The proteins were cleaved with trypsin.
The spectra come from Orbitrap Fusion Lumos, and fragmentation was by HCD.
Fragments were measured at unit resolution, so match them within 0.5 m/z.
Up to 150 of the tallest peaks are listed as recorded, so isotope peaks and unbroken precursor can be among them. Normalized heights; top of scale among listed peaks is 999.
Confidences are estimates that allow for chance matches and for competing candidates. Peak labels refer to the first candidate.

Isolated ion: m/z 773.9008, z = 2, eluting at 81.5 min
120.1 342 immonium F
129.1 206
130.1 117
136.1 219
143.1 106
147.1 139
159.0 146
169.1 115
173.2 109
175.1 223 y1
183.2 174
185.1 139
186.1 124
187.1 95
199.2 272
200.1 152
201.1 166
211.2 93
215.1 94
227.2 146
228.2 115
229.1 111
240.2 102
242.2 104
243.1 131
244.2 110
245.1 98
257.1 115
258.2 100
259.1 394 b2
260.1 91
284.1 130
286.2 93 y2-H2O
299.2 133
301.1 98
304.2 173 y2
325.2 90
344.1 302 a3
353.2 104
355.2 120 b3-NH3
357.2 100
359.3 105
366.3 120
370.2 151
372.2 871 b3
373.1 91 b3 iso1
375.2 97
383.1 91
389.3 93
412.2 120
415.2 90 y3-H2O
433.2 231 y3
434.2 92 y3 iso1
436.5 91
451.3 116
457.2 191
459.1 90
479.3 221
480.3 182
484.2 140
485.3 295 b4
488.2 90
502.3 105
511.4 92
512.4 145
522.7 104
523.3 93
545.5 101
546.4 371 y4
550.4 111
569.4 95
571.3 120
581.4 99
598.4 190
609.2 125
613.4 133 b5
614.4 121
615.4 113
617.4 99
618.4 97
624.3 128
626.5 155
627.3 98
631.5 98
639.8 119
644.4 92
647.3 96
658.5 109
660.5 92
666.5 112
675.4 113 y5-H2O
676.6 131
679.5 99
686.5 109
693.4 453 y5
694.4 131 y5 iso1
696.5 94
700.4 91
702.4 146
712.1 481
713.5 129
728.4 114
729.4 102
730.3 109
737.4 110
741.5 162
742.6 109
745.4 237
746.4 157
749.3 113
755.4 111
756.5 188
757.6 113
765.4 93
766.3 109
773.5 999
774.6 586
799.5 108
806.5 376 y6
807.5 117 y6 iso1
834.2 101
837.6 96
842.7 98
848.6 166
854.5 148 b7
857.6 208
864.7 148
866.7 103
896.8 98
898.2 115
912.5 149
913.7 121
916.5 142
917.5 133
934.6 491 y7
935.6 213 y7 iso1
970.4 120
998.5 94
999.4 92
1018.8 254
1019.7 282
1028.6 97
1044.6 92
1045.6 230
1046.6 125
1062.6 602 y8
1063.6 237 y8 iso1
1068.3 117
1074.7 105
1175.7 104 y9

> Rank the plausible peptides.
(-17.03)-QM(+15.99)LLQQLFLEER
Conf.: high, 99%
Close rivals: n/a

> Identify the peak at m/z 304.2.
The peak at m/z 304.2 is y2: the last 2 residues (ER), charge 1+.